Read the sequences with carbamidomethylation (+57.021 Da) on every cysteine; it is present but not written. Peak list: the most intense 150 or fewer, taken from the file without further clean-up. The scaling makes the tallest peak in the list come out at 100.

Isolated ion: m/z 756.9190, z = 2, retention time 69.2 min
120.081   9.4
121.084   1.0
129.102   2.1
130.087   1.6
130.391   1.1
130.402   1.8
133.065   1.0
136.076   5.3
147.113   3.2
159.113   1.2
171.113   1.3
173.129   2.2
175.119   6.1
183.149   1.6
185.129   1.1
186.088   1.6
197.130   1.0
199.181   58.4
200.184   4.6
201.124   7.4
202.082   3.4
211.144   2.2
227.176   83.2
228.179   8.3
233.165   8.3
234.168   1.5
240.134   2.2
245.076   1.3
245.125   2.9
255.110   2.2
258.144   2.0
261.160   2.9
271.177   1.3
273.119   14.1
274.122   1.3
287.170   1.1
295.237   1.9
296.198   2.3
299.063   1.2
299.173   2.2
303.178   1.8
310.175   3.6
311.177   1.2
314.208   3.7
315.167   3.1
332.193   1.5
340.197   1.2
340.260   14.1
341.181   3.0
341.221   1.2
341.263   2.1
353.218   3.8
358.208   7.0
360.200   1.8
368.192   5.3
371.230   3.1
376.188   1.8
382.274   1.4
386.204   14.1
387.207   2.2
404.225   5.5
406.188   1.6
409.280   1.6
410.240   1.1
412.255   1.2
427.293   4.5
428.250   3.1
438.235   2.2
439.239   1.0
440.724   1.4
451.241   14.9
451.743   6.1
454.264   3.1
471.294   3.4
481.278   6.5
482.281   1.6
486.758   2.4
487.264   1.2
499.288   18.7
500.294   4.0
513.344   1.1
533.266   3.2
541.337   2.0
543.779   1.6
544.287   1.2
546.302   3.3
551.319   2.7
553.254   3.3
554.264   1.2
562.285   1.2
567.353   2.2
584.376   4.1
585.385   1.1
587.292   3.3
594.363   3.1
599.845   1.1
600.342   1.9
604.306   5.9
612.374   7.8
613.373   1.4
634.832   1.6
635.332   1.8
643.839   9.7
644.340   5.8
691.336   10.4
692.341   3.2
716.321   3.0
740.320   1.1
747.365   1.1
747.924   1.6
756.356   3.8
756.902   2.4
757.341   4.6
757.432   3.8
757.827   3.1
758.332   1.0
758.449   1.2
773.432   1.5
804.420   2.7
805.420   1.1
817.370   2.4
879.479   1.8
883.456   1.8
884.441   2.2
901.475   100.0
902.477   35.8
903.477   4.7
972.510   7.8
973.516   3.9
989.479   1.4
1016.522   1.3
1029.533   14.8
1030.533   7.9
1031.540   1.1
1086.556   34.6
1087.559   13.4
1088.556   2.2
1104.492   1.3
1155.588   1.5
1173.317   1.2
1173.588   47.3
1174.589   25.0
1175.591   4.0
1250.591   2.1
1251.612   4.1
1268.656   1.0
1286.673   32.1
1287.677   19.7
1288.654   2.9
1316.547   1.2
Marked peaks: {"173.13": "int LS-28", "175.12": "y1", "183.15": "int PL-28", "186.09": "int GGA", "199.18": "a2", "200.18": "a2 iso1", "201.12": "int LS", "202.08": "int SGG", "211.14": "int PL", "227.18": "b2", "228.18": "b2 iso1", "240.13": "int LSG-18", "258.14": "int LSG", "273.12": "int SGGA", "274.12": "int SGGA iso1", "296.20": "int ILS-18", "303.18": "y2", "314.21": "int ILS", "315.17": "int LSGG", "340.26": "b3", "341.26": "b3 iso1", "371.23": "int ILSG", "404.23": "y3", "409.28": "b4-18", "427.29": "b4", "451.24": "y8^2", "451.74": "y8^2 iso1", "486.76": "y9^2", "487.26": "y9^2 iso1", "533.27": "y4", "541.34": "b6", "543.78": "y11^2", "584.38": "a7", "587.29": "y12^2", "594.36": "b7-18", "604.31": "y5", "612.37": "b7", "613.37": "b7 iso1", "634.83": "y13-18^2", "635.33": "y13-17^2", "643.84": "y13^2", "644.34": "y13^2 iso1", "691.34": "y6", "692.34": "y6 iso1", "747.92": "p-18^2", "804.42": "y7", "805.42": "y7 iso1", "883.46": "y8-18", "884.44": "y8-17", "901.48": "y8", "902.48": "y8 iso1", "903.48": "y8 iso2", "972.51": "y9", "973.52": "y9 iso1", "1029.53": "y10", "1030.53": "y10 iso1", "1031.54": "y10 iso2", "1086.56": "y11", "1087.56": "y11 iso1", "1088.56": "y11 iso2", "1173.59": "y12", "1174.59": "y12 iso1", "1175.59": "y12 iso2", "1268.66": "y13-18", "1286.67": "y13", "1287.68": "y13 iso1"}
Peptide candidates:
1) IILSGGAPLSAETQR | strong
Elemental formula: C65H113N19O22; Mass error: -4.8 ppm; Share of listed intensity explained: 76%; Cleavages seen: 13 of 14; Organism: Pristionchus pacificus; Precursor neutral mass: 1511.823 Da; Stretches of unproven order: none

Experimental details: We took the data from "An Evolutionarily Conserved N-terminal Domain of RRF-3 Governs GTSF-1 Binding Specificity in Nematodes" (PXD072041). The study's record names Caenorhabditis briggsae and Pristionchus pacificus. Experimental condition: material: whole animals (gravid adults); genotype: wild type; treatment: IgG control (rabbit IgG); time: adult; extract: immunoprecipitation. The digestion used trypsin. Instrument: Q Exactive Plus, HCD.